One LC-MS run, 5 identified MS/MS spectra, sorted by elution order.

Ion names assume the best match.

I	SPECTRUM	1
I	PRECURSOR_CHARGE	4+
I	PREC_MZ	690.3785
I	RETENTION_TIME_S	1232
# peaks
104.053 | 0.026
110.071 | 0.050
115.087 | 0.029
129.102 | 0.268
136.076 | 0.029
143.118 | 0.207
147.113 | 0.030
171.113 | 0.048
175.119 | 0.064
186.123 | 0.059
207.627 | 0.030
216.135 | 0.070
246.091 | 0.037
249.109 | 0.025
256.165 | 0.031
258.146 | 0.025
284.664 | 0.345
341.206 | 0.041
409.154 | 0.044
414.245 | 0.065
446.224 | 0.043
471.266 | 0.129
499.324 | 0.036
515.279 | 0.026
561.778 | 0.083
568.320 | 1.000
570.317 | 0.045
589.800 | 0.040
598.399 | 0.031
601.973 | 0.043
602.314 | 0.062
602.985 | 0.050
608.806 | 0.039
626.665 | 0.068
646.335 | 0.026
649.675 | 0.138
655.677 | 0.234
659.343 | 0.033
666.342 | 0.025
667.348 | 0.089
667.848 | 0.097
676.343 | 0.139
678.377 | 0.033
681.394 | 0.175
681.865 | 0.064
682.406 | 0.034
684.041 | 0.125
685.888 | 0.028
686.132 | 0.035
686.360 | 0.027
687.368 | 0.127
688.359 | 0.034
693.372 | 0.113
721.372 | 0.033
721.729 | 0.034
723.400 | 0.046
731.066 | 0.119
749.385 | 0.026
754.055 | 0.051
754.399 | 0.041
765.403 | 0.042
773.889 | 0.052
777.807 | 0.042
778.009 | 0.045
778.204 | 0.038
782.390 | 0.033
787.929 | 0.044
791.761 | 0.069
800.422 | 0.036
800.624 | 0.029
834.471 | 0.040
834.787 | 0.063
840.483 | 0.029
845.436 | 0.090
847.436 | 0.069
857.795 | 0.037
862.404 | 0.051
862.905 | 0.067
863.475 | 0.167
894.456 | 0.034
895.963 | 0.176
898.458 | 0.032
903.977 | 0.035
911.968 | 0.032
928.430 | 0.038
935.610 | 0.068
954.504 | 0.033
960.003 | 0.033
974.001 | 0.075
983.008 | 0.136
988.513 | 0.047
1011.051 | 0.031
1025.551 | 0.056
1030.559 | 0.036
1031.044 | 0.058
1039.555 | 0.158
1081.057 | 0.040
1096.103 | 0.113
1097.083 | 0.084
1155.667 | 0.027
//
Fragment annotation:
ion	m/z
y1	175.119
y4	414.245
y4++	207.627
y5	471.266
y6	568.320
y6++	284.664
y7	681.394
y7++	341.206
y14++	723.400
y15++	787.929
y16++	845.436
y17++	895.963
y18++	960.003
y19++	988.513
y19+++	659.343
y21++	1081.057
y22+++	754.055
y23+++	791.761
y24+++	834.471
y25+++	863.475
b2	171.113
b3	258.146
b5	499.324
b6	598.399
b9	840.483
b17++	903.977
b17+++	602.985
b18+++	626.665
b19++	983.008
b19+++	655.677
b20++	1039.555
b20+++	693.372
b21++	1096.103
b21+++	731.066
b19-H2O++	974.001
b20-H2O++	1030.559
b20-NH3++	1031.044
a2	143.118
precursor-H2O++++	685.888
precursor-NH3++++	686.132
internal GK	186.123
internal SK	216.135
imm. H	110.071
Best match: GISKLVNAGKTDEARHEASILPGPAAR
Confidence in the match: 99%

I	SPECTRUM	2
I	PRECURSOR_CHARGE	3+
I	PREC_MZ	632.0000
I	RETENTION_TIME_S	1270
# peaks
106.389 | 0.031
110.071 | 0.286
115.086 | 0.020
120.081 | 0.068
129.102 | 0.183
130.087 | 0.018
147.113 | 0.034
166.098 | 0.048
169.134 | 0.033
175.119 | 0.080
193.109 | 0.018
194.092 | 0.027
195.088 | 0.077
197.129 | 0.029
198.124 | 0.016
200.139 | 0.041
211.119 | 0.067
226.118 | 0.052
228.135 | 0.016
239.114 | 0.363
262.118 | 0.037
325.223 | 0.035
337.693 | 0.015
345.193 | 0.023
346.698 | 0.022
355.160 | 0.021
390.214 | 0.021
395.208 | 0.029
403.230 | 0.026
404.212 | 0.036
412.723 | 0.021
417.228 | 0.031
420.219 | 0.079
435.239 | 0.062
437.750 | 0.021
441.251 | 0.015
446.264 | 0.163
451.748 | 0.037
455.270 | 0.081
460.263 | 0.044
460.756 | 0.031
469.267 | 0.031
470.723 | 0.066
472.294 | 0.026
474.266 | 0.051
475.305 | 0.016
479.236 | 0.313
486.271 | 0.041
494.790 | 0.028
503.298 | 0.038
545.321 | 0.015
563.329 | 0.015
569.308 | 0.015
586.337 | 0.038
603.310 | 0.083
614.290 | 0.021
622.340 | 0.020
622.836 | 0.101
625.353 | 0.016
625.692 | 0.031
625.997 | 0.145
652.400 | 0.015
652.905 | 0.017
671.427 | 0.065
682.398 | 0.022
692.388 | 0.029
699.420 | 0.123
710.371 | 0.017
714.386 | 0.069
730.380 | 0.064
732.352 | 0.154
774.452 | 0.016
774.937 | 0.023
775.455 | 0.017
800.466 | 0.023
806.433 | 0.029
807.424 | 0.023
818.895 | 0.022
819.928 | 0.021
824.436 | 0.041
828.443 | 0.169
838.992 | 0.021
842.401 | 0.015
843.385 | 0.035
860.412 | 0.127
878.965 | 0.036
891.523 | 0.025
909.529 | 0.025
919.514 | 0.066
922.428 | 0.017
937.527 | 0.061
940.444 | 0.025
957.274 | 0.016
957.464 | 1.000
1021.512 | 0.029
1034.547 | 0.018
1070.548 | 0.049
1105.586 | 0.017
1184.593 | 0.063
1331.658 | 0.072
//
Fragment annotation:
ion	m/z
y1	175.119
y3	403.230
y4	474.266
y5	603.310
y6	732.352
y7	860.412
y8	957.464
y8++	479.236
y9	1070.548
y10	1184.593
y11	1331.658
y12++	730.380
y14++	828.443
y15++	878.965
b2	239.114
b4	435.239
b5	563.329
b7	824.436
b7++	412.723
b8	937.527
b8++	469.267
y7-H2O	842.401
y7-NH3	843.385
y8-NH3	940.444
y8-NH3++	470.723
y14-NH3++	819.928
b4-H2O	417.228
b5-H2O	545.321
b6-H2O	692.388
b6-H2O++	346.698
b7-H2O	806.433
b7-NH3++	404.212
b8-H2O	919.514
b8-H2O++	460.263
b8-NH3++	460.756
a2	211.119
a8	909.529
precursor-H2O+++	625.997
internal PV-CO	169.134
internal PV	197.129
internal PQ-CO	198.124
internal NI-CO	200.139
internal PQ	226.118
internal NI	228.135
internal FN	262.118
internal PVK	325.223
internal PQE	355.160
internal KFN	390.214
internal PVKF	472.294
internal KFNI	503.298
internal PVKFN	586.337
internal PVKFNI	699.420
imm. H	110.071
imm. F	120.081
Best match: HTPVKFNIPQEEAVER
Confidence in the match: 99%

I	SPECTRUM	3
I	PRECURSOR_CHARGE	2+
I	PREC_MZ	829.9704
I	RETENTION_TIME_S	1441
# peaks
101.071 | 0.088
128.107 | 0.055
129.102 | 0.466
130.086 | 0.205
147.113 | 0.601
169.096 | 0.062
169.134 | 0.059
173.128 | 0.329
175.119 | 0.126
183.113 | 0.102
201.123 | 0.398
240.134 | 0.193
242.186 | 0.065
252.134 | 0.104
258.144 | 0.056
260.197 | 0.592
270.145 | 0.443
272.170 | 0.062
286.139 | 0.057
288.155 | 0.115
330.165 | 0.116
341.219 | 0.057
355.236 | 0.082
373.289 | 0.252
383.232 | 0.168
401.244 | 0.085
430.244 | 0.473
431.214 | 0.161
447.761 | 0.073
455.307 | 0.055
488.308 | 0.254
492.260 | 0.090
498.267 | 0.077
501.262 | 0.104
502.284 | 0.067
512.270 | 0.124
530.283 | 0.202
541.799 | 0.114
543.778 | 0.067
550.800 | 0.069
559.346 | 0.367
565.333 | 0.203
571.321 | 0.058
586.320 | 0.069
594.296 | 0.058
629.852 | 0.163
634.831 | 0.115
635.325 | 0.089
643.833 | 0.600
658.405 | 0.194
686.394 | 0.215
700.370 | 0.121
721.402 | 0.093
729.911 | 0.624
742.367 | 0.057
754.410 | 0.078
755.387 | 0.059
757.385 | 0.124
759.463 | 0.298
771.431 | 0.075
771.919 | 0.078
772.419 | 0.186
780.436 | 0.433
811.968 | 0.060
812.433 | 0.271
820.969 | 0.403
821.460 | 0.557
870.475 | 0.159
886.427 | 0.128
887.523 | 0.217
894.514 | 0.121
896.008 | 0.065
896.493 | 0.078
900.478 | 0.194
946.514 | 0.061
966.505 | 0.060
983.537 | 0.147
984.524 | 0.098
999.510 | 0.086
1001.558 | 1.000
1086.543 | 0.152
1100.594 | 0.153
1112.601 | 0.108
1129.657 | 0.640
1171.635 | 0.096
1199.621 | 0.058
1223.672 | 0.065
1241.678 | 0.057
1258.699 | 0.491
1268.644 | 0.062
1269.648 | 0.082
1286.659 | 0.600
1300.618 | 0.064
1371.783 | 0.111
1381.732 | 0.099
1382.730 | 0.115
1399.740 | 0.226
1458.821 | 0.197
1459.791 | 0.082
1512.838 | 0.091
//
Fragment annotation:
ion	m/z
y1	147.113
y2	260.197
y4	488.308
y5	559.346
y6	658.405
y7	759.463
y8	887.523
y9	1001.558
y10	1129.657
y10++	565.333
y11	1258.699
y11++	629.852
y12	1371.783
y12++	686.394
y13	1458.821
y13++	729.911
y14++	780.436
b2	201.123
b3	288.155
b4	401.244
b5	530.283
b7	772.419
b8	900.478
b9++	501.262
b10	1100.594
b10++	550.800
b11	1171.635
b11++	586.320
b12	1286.659
b12++	643.833
b13	1399.740
b13++	700.370
b14	1512.838
y1-H2O	129.102
y1-NH3	130.086
y2-H2O	242.186
y11-NH3	1241.678
y13-NH3++	721.402
y14-H2O++	771.431
y14-NH3++	771.919
b2-H2O	183.113
b3-H2O	270.145
b4-H2O	383.232
b5-H2O	512.270
b7-H2O	754.410
b7-NH3	755.387
b9-H2O++	492.260
b10-H2O++	541.799
b12-H2O	1268.644
b12-H2O++	634.831
b12-NH3++	635.325
b13-H2O	1381.732
a2	173.128
a5	502.284
precursor-H2O++	820.969
precursor-NH3++	821.460
internal EK-H2O	240.134
internal EK	258.144
internal VAD	286.139
internal SLE	330.165
internal TSLE	431.214
imm. Q	101.071
b12-H2O iso1	1269.648
b13-H2O iso1	1382.730
Best match: VTSLEKNQTVADIIK
Confidence in the match: 99%

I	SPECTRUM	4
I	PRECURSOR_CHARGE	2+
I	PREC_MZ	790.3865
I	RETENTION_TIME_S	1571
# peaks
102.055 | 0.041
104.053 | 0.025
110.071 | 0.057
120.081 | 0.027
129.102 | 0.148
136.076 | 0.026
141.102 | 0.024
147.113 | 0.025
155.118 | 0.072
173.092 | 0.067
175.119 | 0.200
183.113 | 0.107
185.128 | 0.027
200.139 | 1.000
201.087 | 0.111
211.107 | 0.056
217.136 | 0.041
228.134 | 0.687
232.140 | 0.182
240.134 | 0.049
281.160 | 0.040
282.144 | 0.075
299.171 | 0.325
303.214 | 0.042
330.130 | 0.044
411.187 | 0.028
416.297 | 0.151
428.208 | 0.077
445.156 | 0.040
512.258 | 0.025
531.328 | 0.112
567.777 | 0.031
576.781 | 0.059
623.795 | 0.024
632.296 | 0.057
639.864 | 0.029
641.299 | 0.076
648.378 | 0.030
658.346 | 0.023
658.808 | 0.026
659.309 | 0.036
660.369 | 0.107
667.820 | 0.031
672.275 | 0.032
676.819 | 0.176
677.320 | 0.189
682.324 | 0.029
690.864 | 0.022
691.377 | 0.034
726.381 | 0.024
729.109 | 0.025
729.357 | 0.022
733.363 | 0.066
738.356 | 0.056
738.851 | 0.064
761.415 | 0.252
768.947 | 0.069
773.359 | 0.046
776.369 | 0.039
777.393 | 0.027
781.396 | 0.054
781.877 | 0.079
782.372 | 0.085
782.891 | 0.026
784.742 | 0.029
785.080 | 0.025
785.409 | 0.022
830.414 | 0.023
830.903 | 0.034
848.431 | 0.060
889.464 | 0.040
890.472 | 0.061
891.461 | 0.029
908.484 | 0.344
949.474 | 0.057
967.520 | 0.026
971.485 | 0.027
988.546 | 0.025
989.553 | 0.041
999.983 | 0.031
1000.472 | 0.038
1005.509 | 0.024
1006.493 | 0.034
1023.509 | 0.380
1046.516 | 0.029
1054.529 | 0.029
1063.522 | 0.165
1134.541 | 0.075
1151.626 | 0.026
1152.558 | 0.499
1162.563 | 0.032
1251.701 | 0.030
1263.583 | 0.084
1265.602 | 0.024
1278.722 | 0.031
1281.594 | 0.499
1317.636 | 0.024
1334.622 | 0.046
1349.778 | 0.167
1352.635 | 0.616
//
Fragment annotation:
ion	m/z
y1	175.119
y2	303.214
y3	416.297
y4	531.328
y5	660.369
y6	761.415
y7	908.484
y8	1023.509
y8++	512.258
y9	1152.558
y9++	576.781
y10	1281.594
y10++	641.299
y11	1352.635
y11++	676.819
y12++	733.363
b2	228.134
b3	299.171
y7-H2O	890.472
y7-NH3	891.461
y8-H2O	1005.509
y9-H2O	1134.541
y9-H2O++	567.777
y10-H2O	1263.583
y10-H2O++	632.296
y11-H2O	1334.622
y11-H2O++	667.820
b2-NH3	211.107
b3-H2O	281.160
b3-NH3	282.144
b4-NH3	411.187
a2	200.139
precursor-NH3++	781.877
internal AE-CO	173.092
internal LA	185.128
internal AE	201.087
internal AEE	330.130
internal AEED	445.156
imm. E	102.055
imm. F	120.081
y11++ iso1	677.320
precursor-NH3++ iso1	782.372
Best match: NLAEEDFTEDLKR
Confidence in the match: 99%

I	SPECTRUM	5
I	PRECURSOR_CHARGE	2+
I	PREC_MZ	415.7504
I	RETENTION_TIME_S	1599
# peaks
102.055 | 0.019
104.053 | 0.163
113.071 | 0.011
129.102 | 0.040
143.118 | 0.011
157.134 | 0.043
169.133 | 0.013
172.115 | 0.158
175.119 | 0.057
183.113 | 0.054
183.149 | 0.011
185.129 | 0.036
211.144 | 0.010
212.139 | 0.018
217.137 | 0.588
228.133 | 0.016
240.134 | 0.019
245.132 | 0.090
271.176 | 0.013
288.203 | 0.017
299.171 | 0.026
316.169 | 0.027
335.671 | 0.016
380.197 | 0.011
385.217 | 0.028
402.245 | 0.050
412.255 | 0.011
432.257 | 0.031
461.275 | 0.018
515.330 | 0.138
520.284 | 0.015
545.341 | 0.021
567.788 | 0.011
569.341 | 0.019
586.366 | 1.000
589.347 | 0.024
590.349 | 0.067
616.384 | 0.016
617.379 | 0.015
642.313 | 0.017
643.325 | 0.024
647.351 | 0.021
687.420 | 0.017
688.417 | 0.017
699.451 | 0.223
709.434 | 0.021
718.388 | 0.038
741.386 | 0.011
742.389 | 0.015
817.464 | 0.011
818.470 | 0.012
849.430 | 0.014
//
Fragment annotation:
ion	m/z
y1	175.119
y2	288.203
y3	402.245
y4	515.330
y5	586.366
y6	699.451
b2	245.132
b3	316.169
y2-NH3	271.176
y3-NH3	385.217
y5-NH3	569.341
a2	217.137
internal IA-CO	157.134
internal IA	185.129
internal ALN	299.171
internal IALN	412.255
imm. M	104.053
Best match: MIALNIR
Confidence in the match: 99%
Probable second peptide in the scan: VGALRDEVEAAIKER/4 at m/z 414.73, with b3 228.133, y3 432.257, y4 545.341, b7 741.386

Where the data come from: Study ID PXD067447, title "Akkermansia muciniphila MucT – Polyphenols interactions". The analysed material came from Akkermansia muciniphila ATCC BAA-835. Experimental condition: strain: MucT (ATCC BAA-835); material: cells; medium: basal medium; treatment: vehicle control; time: 21 h. The peptides come from proteins digested with trypsin. Instrument: Orbitrap Exploris 480 (fragmentation by HCD).